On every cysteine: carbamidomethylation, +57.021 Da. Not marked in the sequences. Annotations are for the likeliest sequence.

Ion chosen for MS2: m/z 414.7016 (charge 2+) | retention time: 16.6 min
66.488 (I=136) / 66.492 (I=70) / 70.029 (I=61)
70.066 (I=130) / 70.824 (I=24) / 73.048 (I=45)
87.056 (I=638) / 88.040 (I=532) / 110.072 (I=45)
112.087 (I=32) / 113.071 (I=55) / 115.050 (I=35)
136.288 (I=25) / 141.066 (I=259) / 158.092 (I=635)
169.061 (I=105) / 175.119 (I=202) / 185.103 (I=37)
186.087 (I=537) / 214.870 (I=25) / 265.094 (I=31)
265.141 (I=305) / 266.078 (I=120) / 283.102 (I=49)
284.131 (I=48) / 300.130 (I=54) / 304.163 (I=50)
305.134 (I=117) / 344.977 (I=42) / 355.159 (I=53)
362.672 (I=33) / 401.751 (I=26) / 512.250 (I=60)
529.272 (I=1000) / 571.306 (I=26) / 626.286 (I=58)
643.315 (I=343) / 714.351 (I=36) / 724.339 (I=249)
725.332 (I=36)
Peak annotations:
| m/z | ion |
|---|---|
| 70.066 | P immonium |
| 87.056 | a1 |
| 112.087 | R-NH3 immonium |
| 158.092 | a2 |
| 169.061 | b2-NH3 |
| 175.119 | y1 |
| 186.087 | b2 |
| 265.141 | y4(2+) |
| 283.102 | b3-NH3 |
| 300.130 | b3 |
| 304.163 | y2 |
| 355.159 | int. PQE |
| 512.250 | y4-NH3 |
| 529.272 | y4 |
| 626.286 | y5-NH3 |
| 643.315 | y5 |
| 714.351 | y6 |
Interpretation: NANPQER, 99%
Modified residues: none
Elemental formula: C32H53N13O13
Monoisotopic mass: 827.3886 Da
Bonds covered: 5 of 6
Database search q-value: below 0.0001
Source protein: Scinderin (Scin, Q60604)
Species: Mus musculus

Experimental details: The sample derives from Mus musculus. Sample details: strain: Pkd1 flox/flox; Pax8rtTA; TetOCre; material: primary kidney cell culture; extract: anti-Anks3 immunoprecipitate, 75 kDa gel band. Digestion enzyme: trypsin. Analysis was carried out on Q Exactive Plus.